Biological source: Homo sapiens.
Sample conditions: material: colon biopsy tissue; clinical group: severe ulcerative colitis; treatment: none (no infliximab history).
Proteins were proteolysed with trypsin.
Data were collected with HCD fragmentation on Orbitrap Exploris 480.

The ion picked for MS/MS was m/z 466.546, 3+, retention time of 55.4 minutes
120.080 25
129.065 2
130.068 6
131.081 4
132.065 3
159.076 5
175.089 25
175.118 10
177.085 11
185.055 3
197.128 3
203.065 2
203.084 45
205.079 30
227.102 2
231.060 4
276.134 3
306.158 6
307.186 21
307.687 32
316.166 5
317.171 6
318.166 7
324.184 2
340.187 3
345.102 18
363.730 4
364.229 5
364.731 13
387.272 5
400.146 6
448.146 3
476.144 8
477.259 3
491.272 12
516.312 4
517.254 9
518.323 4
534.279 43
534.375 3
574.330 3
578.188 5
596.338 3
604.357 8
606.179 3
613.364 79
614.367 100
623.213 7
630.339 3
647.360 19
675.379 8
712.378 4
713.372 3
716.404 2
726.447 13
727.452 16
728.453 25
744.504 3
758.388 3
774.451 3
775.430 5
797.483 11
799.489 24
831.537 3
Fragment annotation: 175.118 is y1; 306.158 is y2; 477.259 is y3; 534.279 is y4; 647.360 is y5; 324.184 is y5++; 775.430 is y6; 231.060 is b2; 345.102 is b3; 476.144 is b4; 623.213 is b5; 517.254 is y4-NH3; 630.339 is y5-NH3; 758.388 is y6-NH3; 606.179 is b5-NH3; 203.065 is a2; 448.146 is a4; 120.080 is F immonium
Best candidate: DDNMFQIGK(carb)MR
Certainty: high
Competing matches: nothing close
Mods: carbamylation on K9 | Monoisotopic mass: 1396.6228 Da | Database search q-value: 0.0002 | Observed mass: 1396.616 Da